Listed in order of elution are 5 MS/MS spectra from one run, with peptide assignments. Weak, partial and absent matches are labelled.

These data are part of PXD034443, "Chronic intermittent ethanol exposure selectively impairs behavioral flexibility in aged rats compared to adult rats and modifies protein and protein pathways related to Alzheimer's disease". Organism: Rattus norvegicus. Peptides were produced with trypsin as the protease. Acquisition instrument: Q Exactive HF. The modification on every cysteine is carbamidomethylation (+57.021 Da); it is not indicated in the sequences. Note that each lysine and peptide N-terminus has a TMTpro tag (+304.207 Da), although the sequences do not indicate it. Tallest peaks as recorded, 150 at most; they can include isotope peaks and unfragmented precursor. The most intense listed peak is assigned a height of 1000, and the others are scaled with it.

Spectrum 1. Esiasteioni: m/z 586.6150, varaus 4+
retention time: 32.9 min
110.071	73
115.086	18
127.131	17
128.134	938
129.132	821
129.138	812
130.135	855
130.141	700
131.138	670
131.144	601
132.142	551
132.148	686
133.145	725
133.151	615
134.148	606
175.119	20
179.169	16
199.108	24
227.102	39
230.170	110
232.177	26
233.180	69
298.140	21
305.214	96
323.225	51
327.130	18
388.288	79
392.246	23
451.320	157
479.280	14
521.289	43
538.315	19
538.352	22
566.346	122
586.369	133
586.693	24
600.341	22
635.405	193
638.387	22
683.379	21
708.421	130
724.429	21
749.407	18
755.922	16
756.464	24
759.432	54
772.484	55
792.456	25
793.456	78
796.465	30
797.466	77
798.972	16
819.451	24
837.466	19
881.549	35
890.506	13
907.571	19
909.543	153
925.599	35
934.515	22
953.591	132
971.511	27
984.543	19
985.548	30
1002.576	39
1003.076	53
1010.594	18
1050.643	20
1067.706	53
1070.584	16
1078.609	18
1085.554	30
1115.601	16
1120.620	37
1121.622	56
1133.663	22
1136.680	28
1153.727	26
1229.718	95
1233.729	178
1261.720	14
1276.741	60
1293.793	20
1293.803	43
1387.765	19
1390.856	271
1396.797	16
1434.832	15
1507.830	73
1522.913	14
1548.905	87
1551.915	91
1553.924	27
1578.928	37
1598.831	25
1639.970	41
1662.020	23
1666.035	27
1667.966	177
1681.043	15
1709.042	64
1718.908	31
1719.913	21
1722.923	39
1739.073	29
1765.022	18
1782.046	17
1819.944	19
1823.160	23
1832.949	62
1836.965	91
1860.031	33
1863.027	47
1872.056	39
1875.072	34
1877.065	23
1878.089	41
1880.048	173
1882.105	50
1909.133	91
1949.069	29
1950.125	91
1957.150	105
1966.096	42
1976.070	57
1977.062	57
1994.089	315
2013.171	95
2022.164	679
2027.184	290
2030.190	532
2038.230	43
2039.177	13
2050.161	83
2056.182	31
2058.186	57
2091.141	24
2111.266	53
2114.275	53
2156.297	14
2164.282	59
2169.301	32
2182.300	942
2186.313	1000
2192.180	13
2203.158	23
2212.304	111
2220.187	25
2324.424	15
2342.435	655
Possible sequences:
  SEKPPEKPSK: fairly high, 90%
Mods: only the fixed ones; Molecular formula: C81[13C]28H183N17[15N]8O29; Calculated monoisotopic mass: 2342.4316 Da; Mass error: -0.3 ppm; Peptide ends: one end was not made by the enzyme; Order not fixed by the main ion series: P5-E6
Peak identities:
ion	m/z
tag reporter	127.131
tag reporter	128.134
tag reporter	129.132
tag reporter	129.138
tag reporter	130.135
tag reporter	130.141
tag reporter	131.138
tag reporter	131.144
tag reporter	132.142
tag reporter	132.148
tag reporter	133.145
tag reporter	133.151
tag reporter	134.148
whole tag	305.214
b1	392.246
y1	451.320
b2	521.289
y2	538.352
y3	635.405
a3	925.599
b3	953.591
b4	1050.643
y4	1067.706
b6	1276.741
y6	1293.803
y7	1390.856
a7	1681.043
b7	1709.042
y8	1823.160

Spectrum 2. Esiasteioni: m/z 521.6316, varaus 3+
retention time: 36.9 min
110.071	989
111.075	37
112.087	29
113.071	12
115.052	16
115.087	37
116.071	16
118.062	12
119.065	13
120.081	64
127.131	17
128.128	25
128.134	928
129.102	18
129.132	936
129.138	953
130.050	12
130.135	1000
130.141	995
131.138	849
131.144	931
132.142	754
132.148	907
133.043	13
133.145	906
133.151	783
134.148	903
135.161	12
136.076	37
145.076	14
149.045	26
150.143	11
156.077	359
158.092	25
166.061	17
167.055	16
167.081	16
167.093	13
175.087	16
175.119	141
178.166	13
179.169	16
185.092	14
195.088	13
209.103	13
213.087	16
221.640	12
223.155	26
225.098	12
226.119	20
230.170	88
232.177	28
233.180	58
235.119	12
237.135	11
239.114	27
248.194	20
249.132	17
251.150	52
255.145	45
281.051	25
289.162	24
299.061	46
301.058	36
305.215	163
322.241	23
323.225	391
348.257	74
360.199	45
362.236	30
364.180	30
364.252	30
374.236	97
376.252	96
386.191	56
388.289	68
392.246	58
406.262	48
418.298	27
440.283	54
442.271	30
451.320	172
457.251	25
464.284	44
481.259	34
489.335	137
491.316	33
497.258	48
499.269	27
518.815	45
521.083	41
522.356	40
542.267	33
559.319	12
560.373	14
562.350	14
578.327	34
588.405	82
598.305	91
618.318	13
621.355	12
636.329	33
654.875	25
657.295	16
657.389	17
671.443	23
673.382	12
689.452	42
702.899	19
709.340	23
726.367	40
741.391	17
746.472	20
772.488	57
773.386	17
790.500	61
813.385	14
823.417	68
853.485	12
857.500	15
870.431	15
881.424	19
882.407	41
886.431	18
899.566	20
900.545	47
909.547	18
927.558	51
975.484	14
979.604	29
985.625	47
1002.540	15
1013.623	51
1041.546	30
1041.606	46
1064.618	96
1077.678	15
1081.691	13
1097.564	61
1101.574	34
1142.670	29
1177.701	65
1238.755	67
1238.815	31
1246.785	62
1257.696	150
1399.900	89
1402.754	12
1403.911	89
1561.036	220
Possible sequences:
  ALVTTHHLMVH: high, 99%
Mods: only the fixed ones; Molecular formula: C64[13C]7H116N18[15N]2O17S; Calculated monoisotopic mass: 1561.8724 Da; Mass error: +0.4 ppm; Peptide ends: one end was not made by the enzyme; Order not fixed by the main ion series: none
Peak identities:
ion	m/z
H immonium	110.071
H immonium isotope	111.075
tag reporter	127.131
tag reporter	128.128
tag reporter	128.134
tag reporter	129.132
tag reporter	129.138
tag reporter	130.135
tag reporter	130.141
tag reporter	131.138
tag reporter	131.144
tag reporter	132.142
tag reporter	132.148
tag reporter	133.145
tag reporter	133.151
tag reporter	134.148
tag reporter	135.161
y1	156.077
y2-H2O	237.135
y2	255.145
whole tag	305.215
a1	348.257
b1	376.252
b6²⁺	464.284
y4-H2O	481.259
b2	489.335
y4	499.269
b3	588.405
y5	636.329
b9²⁺	654.875
b4-H2O	671.443
b4	689.452
b5-H2O	772.488
y6	773.386
b5	790.500
a6	899.566
b6-H2O	909.547
b6	927.558
y8	975.484
b7	1064.618
b8	1177.701

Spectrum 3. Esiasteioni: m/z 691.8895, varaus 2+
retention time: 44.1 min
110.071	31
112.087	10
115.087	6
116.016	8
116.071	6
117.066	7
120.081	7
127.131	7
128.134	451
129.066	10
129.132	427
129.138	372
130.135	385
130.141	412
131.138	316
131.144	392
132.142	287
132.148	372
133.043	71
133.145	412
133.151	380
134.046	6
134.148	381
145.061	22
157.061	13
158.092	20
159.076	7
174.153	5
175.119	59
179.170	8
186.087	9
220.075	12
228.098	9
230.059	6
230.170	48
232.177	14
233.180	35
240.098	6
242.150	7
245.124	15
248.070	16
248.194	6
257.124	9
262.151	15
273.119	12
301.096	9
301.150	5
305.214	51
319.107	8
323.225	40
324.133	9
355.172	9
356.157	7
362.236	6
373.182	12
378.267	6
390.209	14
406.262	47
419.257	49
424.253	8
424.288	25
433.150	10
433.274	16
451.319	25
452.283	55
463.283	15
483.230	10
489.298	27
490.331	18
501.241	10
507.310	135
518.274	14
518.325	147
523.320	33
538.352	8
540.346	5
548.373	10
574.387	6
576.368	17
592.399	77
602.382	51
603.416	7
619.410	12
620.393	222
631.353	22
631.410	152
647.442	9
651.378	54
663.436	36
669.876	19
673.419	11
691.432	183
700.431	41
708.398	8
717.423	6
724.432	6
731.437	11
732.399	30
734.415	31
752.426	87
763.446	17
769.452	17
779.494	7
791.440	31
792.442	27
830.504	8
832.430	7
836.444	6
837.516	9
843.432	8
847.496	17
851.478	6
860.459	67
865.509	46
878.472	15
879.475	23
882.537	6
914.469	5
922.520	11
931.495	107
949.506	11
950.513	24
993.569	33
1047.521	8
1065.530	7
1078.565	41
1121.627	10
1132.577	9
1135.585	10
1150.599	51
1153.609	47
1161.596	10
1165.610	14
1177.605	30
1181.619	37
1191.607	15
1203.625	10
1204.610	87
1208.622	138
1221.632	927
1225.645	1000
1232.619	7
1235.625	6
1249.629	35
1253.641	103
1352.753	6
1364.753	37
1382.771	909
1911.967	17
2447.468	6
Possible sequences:
  FAQTLQQSR: fairly high, 90%
Mods: only the fixed ones; Molecular formula: C54[13C]7H100N16[15N]2O18; Calculated monoisotopic mass: 1381.7639 Da; Mass error: +0.4 ppm; Peptide ends: one end was not made by the enzyme; Order not fixed by the main ion series: none
Peak identities:
ion	m/z
R-NH3 immonium	112.087
F immonium	120.081
tag reporter	127.131
tag reporter	128.134
tag reporter	129.132
tag reporter	129.138
tag reporter	130.135
tag reporter	130.141
tag reporter	131.138
tag reporter	131.144
tag reporter	132.142
tag reporter	132.148
tag reporter	133.145
tag reporter	133.151
tag reporter	134.148
y1-NH3	158.092
y1	175.119
y2-NH3	245.124
y2	262.151
whole tag	305.214
y3-NH3	373.182
y3	390.209
a1	424.288
b1	452.283
y4-NH3	501.241
b2	523.320
y5	631.353
b3	651.378
a4	724.432
y6	732.399
b4-H2O	734.415
b4	752.426
a5	837.516
y7-NH3	843.432
b5-H2O	847.496
y7	860.459
b5	865.509
y8-NH3	914.469
y8	931.495
b6	993.569
b7	1121.627
precursor	1382.771

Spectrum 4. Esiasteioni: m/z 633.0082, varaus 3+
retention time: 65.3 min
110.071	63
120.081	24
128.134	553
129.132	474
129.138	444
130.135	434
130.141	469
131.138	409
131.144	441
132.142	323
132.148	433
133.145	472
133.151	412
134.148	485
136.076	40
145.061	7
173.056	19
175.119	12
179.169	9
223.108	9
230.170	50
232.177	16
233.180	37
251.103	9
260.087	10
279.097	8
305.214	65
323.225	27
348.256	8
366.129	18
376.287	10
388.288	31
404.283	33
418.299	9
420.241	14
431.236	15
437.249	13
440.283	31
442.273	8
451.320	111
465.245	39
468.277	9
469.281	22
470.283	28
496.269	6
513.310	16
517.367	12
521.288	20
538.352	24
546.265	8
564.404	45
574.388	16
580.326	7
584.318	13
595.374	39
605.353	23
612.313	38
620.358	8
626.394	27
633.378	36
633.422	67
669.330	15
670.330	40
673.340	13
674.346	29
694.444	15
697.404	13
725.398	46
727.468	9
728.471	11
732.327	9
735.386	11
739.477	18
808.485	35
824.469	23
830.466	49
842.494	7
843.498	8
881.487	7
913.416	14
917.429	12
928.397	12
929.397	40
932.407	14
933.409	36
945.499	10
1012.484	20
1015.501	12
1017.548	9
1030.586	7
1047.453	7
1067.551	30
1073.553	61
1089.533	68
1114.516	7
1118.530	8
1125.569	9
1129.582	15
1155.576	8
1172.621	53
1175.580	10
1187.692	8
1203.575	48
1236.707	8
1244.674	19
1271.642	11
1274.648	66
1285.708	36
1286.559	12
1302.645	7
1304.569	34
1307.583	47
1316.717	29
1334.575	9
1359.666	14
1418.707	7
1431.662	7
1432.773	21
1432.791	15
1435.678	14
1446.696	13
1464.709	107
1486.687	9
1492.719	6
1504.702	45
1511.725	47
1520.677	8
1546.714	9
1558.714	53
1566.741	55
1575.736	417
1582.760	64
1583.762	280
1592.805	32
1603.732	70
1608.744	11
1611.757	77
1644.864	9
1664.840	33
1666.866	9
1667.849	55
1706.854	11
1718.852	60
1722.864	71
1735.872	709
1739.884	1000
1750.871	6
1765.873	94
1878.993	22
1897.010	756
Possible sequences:
  CFIVGADNVGSK + a sodium ion in place of a proton (+21.982 Da) (site open): low, 40%
Peak identities:
ion	m/z
F immonium	120.081
tag reporter	128.134
tag reporter	129.132
tag reporter	129.138
tag reporter	130.135
tag reporter	130.141
tag reporter	131.138
tag reporter	131.144
tag reporter	132.142
tag reporter	132.148
tag reporter	133.145
tag reporter	133.151
tag reporter	134.148
whole tag	305.214
a1	437.249
y1	451.320
b1	465.245
y2	538.352
a2	584.318
y3	595.374
b2	612.313
y4	694.444
a3	697.404
b3	725.398
y5	808.485
b4	824.469
b5	881.487
y6	945.499
y8	1073.553
b7	1089.533
y9	1172.621
a8	1175.580
b8	1203.575
a9	1274.648
y10	1285.708
b9	1302.645
b10	1359.666
a11	1418.707
y11	1432.773
b11	1446.696
precursor	1897.010

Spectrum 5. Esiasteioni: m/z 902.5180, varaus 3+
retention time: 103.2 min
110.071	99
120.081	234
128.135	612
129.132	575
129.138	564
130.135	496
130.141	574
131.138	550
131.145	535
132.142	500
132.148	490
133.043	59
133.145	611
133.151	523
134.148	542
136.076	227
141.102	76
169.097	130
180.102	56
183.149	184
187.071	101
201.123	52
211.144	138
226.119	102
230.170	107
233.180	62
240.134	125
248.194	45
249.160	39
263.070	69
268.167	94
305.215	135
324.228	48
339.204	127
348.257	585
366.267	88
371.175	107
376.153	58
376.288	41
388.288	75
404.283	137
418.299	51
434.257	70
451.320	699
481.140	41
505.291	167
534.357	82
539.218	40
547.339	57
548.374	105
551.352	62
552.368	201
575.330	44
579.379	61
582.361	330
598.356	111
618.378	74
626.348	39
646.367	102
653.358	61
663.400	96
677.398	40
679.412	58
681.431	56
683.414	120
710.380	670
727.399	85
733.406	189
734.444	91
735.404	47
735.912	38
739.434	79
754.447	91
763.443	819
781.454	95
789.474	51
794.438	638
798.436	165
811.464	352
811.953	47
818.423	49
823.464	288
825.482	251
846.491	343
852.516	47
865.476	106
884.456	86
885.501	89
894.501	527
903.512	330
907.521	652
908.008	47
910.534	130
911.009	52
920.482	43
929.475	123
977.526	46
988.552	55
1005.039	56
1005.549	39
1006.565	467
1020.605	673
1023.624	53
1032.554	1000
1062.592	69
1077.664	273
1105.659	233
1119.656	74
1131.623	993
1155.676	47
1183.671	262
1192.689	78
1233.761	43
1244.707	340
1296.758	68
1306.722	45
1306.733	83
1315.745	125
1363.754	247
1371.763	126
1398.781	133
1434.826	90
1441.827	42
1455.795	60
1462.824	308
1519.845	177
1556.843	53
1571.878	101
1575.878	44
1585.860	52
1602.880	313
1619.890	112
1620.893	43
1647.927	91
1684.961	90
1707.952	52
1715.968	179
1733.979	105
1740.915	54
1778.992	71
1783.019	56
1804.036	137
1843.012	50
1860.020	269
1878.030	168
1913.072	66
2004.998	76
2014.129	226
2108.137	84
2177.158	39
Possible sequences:
  EIADLGEVLATAVIPQW(ox)QK: medium, 75%
Peak identities:
ion	m/z
tag reporter	128.135
tag reporter	129.132
tag reporter	129.138
tag reporter	130.135
tag reporter	130.141
tag reporter	131.138
tag reporter	131.145
tag reporter	132.142
tag reporter	132.148
tag reporter	133.145
tag reporter	133.151
tag reporter	134.148
whole tag	305.215
internal IPQ	339.204
b1	434.257
y1	451.320
b2	547.339
y2	579.379
b3	618.378
b4	733.406
y3-H2O	763.443
y3	781.454
b5	846.491
b6-H2O	885.501
y5	1006.565
b7	1032.554
y6	1119.656
b8	1131.623
b9	1244.707
b10	1315.745
b11-H2O	1398.781